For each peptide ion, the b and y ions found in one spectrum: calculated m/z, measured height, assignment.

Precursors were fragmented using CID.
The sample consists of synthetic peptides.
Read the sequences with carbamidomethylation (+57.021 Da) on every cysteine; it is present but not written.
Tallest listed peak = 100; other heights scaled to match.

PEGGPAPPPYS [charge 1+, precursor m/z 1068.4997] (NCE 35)
-----
- 366.166 (5) "y_3"
- 463.219 (17) "y_4"
- 509.235 (3) "b_6"
- 560.271 (100) "y_5"
- 606.288 (8) "b_7"
- 703.341 (3) "b_8"
- 728.361 (3) "y_7"
- 785.383 (3) "y_8"
- 842.404 (6) "y_9"
- 963.457 (25) "b_10"
-----

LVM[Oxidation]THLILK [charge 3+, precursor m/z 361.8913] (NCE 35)
-----
- 147.113 (3) "y_1"
- 213.160 (11) "b_2"
- 260.197 (3) "y_2"
- 299.655 (2) "b_5^2+"
- 312.216 (2) "y_5^2+"
- 356.197 (5) "b_6^2+"
- 373.281 (15) "y_3"
- 412.739 (3) "b_7^2+"
- 436.257 (100) "y_7^2+"
- 469.281 (1) "b_8^2+"
- 485.791 (33) "y_8^2+"
- 486.365 (27) "y_4"
- 598.302 (1) "b_5"
- 623.424 (2) "y_5"
- 724.472 (1) "y_6"
-----

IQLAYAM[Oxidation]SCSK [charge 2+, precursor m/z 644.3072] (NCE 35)
-----
- 234.145 (2) "y_2"
- 242.150 (34) "b_2"
- 355.234 (22) "b_3"
- 394.175 (6) "y_3"
- 426.271 (16) "b_4"
- 431.675 (3) "y_7^2+"
- 481.208 (13) "y_4"
- 523.736 (13) "y_9^2+"
- 587.765 (13) "y_10^2+"
- 589.334 (15) "b_5"
- 628.243 (15) "y_5"
- 660.372 (5) "b_6"
- 699.280 (36) "y_6"
- 807.407 (7) "b_7"
- 862.343 (57) "y_7"
- 894.439 (5) "b_8"
- 933.380 (53) "y_8"
- 1046.464 (100) "y_9"
- 1054.470 (6) "b_9"
- 1141.502 (5) "b_10"
-----

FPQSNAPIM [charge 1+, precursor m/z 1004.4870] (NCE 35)
-----
- 360.195 (99) "y_3"
- 373.187 (2) "b_3"
- 431.232 (2) "y_4"
- 460.219 (2) "b_4"
- 574.262 (6) "b_5"
- 632.307 (2) "y_6"
- 645.299 (100) "b_6"
- 742.352 (14) "b_7"
- 760.366 (3) "y_7"
- 855.436 (18) "b_8"
- 857.419 (5) "y_8"
-----

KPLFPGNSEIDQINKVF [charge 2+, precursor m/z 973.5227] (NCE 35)
-----
- 339.239 (1) "b_3"
- 393.250 (1) "y_3"
- 486.307 (13) "b_4"
- 507.293 (2) "y_4"
- 583.360 (2) "b_5"
- 599.809 (1) "b_11^2+"
- 663.838 (2) "b_12^2+"
- 720.380 (2) "b_13^2+"
- 730.873 (4) "y_13^2+"
- 748.435 (6) "y_6"
- 754.425 (2) "b_7"
- 777.402 (3) "b_14^2+"
- 804.407 (3) "y_14^2+"
- 841.457 (10) "b_8"
- 860.949 (2) "y_15^2+"
- 863.462 (2) "y_7"
- 890.983 (100) "b_16^2+"
- 909.475 (6) "y_16^2+"
- 1083.583 (6) "b_10"
- 1198.610 (19) "b_11"
- 1326.669 (6) "b_12"
- 1439.753 (16) "b_13"
- 1460.738 (17) "y_13"
- 1553.796 (5) "b_14"
- 1607.806 (6) "y_14"
- 1720.891 (2) "y_15"
-----

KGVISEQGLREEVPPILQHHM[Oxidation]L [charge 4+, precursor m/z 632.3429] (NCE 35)
-----
- 279.137 (2) "y_2"
- 285.192 (1) "b_3"
- 398.276 (7) "b_4"
- 416.196 (5) "y_3"
- 475.928 (2) "b_13^3+"
- 485.308 (2) "b_5"
- 502.771 (3) "y_8^2+"
- 508.279 (5) "b_14^3+"
- 534.812 (2) "b_10^2+"
- 551.297 (38) "y_9^2+"
- 553.255 (8) "y_4"
- 595.654 (4) "y_15^3+"
- 599.333 (15) "b_11^2+"
- 600.832 (13) "y_10^2+"
- 614.351 (5) "b_6"
- 638.340 (2) "y_16^3+"
- 663.854 (16) "b_12^2+"
- 665.353 (4) "y_11^2+"
- 681.314 (8) "y_5"
- 704.392 (17) "b_19^3+"
- 710.365 (7) "y_18^3+"
- 713.388 (100) "b_13^2+"
- 748.060 (8) "y_19^3+"
- 750.078 (16) "b_20^3+"
- 761.915 (6) "b_14^2+"
- 781.083 (1) "y_20^3+"
- 794.398 (17) "y_6"
- 799.431 (4) "b_8"
- 800.090 (20) "y_21^3+"
- 810.441 (2) "b_15^2+"
- 866.983 (31) "b_16^2+"
- 892.977 (1) "y_15^2+"
- 907.482 (3) "y_7"
- 923.525 (6) "b_17^2+"
- 987.555 (5) "b_18^2+"
- 1004.535 (7) "y_8"
- 1056.084 (2) "b_19^2+"
- 1065.044 (3) "y_18^2+"
- 1101.587 (6) "y_9"
- 1198.131 (1) "b_21^2+"
- 1425.770 (2) "b_13"
-----

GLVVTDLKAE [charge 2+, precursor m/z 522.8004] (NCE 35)
-----
- 171.113 (7) "b_2"
- 219.098 (13) "y_2"
- 270.181 (39) "b_3"
- 347.193 (15) "y_3"
- 369.250 (33) "b_4"
- 388.213 (2) "y_7^2+"
- 413.755 (2) "b_8^2+"
- 437.748 (21) "y_8^2+"
- 449.274 (6) "b_9^2+"
- 460.277 (18) "y_4"
- 470.297 (24) "b_5"
- 494.290 (15) "y_9^2+"
- 575.304 (34) "y_5"
- 585.324 (9) "b_6"
- 676.351 (100) "y_6"
- 698.408 (23) "b_7"
- 775.420 (78) "y_7"
- 826.503 (24) "b_8"
- 874.488 (16) "y_8"
- 897.540 (22) "b_9"
-----

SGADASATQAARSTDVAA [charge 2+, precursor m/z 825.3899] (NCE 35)
-----
- 331.125 (2) "b_4"
- 375.187 (2) "y_4"
- 402.162 (2) "b_5"
- 476.235 (1) "y_5"
- 489.194 (1) "b_6"
- 544.260 (4) "b_12^2+"
- 560.231 (2) "b_7"
- 563.267 (4) "y_6"
- 587.776 (3) "b_13^2+"
- 638.300 (5) "b_14^2+"
- 660.331 (2) "y_14^2+"
- 661.279 (2) "b_8"
- 695.813 (80) "b_15^2+"
- 719.368 (12) "y_7"
- 745.348 (100) "b_16^2+"
- 780.866 (99) "b_17^2+"
- 789.337 (6) "b_9"
- 790.405 (8) "y_8"
- 860.374 (4) "b_10"
- 861.442 (8) "y_9"
- 931.412 (8) "b_11"
- 989.501 (5) "y_10"
- 1087.513 (20) "b_12"
- 1090.549 (7) "y_11"
- 1161.586 (3) "y_12"
- 1174.545 (5) "b_13"
- 1248.618 (3) "y_13"
- 1275.592 (12) "b_14"
- 1319.655 (1) "y_14"
- 1390.619 (7) "b_15"
-----

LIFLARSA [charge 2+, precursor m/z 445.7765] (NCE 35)
-----
- 177.087 (2) "y_2"
- 227.175 (34) "b_2"
- 333.188 (16) "y_3"
- 357.737 (2) "b_6^2+"
- 374.244 (13) "b_3"
- 389.235 (3) "y_7^2+"
- 401.253 (4) "b_7^2+"
- 404.225 (21) "y_4"
- 487.328 (9) "b_4"
- 517.309 (15) "y_5"
- 558.365 (3) "b_5"
- 664.378 (100) "y_6"
- 714.466 (6) "b_6"
- 777.462 (1) "y_7"
-----

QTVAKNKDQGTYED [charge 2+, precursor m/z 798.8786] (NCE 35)
-----
- 329.182 (4) "b_3"
- 400.219 (4) "b_4"
- 426.151 (4) "y_3"
- 527.198 (4) "y_4"
- 528.314 (4) "b_5"
- 584.220 (6) "y_5"
- 599.273 (12) "y_10^2+"
- 634.791 (6) "y_11^2+"
- 642.357 (12) "b_6"
- 667.839 (18) "b_12^2+"
- 684.326 (35) "y_12^2+"
- 712.278 (65) "y_6"
- 732.360 (100) "b_13^2+"
- 734.849 (12) "y_13^2+"
- 770.452 (10) "b_7"
- 827.305 (6) "y_7"
- 885.479 (29) "b_8"
- 955.400 (10) "y_8"
- 1069.443 (57) "y_9"
- 1070.559 (14) "b_10"
- 1171.607 (8) "b_11"
- 1197.538 (14) "y_10"
- 1268.575 (20) "y_11"
- 1334.670 (2) "b_12"
- 1367.644 (8) "y_12"
-----

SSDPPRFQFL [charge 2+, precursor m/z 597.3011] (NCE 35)
-----
- 279.170 (18) "y_2"
- 290.098 (2) "b_3"
- 387.151 (3) "b_4"
- 407.229 (1) "y_3"
- 452.756 (79) "y_7^2+"
- 458.220 (9) "b_8^2+"
- 484.204 (39) "b_5"
- 510.269 (13) "y_8^2+"
- 531.754 (100) "b_9^2+"
- 554.297 (3) "y_4"
- 640.305 (2) "b_6"
- 787.373 (2) "b_7"
- 807.451 (3) "y_6"
- 904.504 (9) "y_7"
- 915.432 (21) "b_8"
- 1019.531 (2) "y_8"
- 1062.500 (3) "b_9"
-----

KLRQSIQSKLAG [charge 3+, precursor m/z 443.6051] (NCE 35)
-----
- 147.076 (9) "y_2"
- 242.186 (7) "b_2"
- 260.160 (5) "y_3"
- 302.177 (9) "y_6^2+"
- 307.193 (7) "b_5^2+"
- 358.719 (11) "y_7^2+"
- 363.735 (91) "b_6^2+"
- 388.255 (18) "y_4"
- 398.287 (14) "b_3"
- 402.235 (5) "y_8^2+"
- 427.764 (43) "b_7^2+"
- 471.280 (9) "b_8^2+"
- 475.287 (45) "y_5"
- 526.346 (23) "b_4"
- 535.327 (30) "b_9^2+"
- 544.315 (50) "y_10^2+"
- 591.870 (59) "b_10^2+"
- 600.857 (100) "y_11^2+"
- 603.346 (77) "y_6"
- 613.378 (5) "b_5"
- 627.388 (11) "b_11^2+"
- 716.430 (5) "y_7"
- 726.462 (11) "b_6"
- 941.553 (5) "b_8"
-----

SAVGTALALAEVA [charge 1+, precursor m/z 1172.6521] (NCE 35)
-----
- 600.335 (1) "b_7"
- 671.372 (3) "b_8"
- 784.456 (7) "b_9"
- 855.493 (14) "b_10"
- 915.515 (2) "y_10"
- 984.536 (45) "b_11"
- 1083.604 (100) "b_12"
- 1085.620 (1) "y_12"
-----